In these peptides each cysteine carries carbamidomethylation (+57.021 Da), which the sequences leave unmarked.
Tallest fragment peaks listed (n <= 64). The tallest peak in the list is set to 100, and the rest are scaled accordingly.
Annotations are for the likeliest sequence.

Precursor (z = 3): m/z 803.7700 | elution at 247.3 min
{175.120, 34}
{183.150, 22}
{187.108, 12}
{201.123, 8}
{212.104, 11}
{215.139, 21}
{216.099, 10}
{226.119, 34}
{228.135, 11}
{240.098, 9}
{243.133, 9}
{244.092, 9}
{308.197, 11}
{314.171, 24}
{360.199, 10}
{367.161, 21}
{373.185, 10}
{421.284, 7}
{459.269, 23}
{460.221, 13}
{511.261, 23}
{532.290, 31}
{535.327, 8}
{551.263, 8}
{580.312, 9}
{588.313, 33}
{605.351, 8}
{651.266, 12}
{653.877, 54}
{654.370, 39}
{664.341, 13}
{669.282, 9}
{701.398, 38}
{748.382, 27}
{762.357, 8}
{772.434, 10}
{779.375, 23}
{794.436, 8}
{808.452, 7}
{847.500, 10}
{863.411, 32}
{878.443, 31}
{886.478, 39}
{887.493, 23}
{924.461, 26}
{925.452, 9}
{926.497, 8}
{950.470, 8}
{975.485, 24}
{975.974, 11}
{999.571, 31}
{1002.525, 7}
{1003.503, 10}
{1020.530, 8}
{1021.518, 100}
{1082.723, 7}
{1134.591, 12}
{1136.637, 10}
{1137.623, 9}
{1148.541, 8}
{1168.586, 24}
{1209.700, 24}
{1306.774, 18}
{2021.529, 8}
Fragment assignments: {"y(12)²⁺": 653.88, "y(8)": 886.48, "y(6)": 701.40, "y(1)": 175.12, "y(5)": 588.31, "y(9)": 999.57, "y(11)": 1209.70, "b(3)": 314.17, "y(4)": 459.27, "internal LPP": 308.20, "y(7)": 772.43, "y(3)": 360.20, "internal PPILN": 535.33, "y(11)²⁺": 605.35, "internal LPPI": 421.28}
Ranked matches:
1) VVDVQFDEGLPPILNALEVQGR picked at isotope +1 (0.90)
Modifications: none
Calculated monoisotopic mass: 2407.2747 Da
Explained intensity: 30%
Bond coverage: 11 of 21
Protein match: ATP synthase F(1) complex subunit beta, mitochondrial (ATP5F1B, P06576)
Location: 70-91
Organism: Homo sapiens
Residues the ladder does not order: V1-D3, V4-L10, P12-I13, Q20-G21

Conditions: Origin (species): Homo sapiens. Recorded for this sample: material: colon mucosa biopsy (sigmoid); clinical group: healthy control; method: nanoLC C18, Q Exactive Plus, positive DDA, label-free. The peptide ions were fragmented by HCD.